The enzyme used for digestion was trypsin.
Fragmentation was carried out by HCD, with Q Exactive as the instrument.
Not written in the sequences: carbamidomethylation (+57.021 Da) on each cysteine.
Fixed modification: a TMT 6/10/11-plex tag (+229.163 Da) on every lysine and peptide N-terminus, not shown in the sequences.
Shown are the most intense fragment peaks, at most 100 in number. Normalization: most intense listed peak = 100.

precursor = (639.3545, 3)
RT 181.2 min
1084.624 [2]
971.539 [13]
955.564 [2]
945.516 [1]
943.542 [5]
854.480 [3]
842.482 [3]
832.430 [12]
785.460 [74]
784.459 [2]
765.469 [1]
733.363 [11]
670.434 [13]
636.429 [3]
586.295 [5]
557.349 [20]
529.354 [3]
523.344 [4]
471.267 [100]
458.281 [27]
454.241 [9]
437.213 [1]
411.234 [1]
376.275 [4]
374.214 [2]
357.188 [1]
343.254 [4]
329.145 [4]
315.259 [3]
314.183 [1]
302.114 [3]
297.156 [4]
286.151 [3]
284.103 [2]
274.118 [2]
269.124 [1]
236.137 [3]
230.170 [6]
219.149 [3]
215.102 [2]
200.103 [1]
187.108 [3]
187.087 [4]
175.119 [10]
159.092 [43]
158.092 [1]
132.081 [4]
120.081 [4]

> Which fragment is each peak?
120.081 -> imm(F), 158.092 -> y1-NH3, 159.092 -> imm(W), 175.119 -> y1, 187.108 -> DV-CO internal, 200.103 -> AQ internal, 215.102 -> DV internal, 230.170 -> tag ion, 236.137 -> y4++, 274.118 -> DW-CO internal, 286.151 -> y2-NH3, 297.156 -> PAQ internal, 302.114 -> DW internal, 315.259 -> a1, 343.254 -> b1, 357.188 -> y3-NH3, 374.214 -> y3, 454.241 -> y4-NH3, 458.281 -> b2, 471.267 -> y4, 529.354 -> a3, 557.349 -> b3, 586.295 -> y5, 670.434 -> b4, 733.363 -> y6, 785.460 -> b5, 832.430 -> y7, 943.542 -> a6, 945.516 -> y8, 971.539 -> b6, 1084.624 -> b7

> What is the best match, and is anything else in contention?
{"IDVIDWLVFDPAQR": "high, 99%"}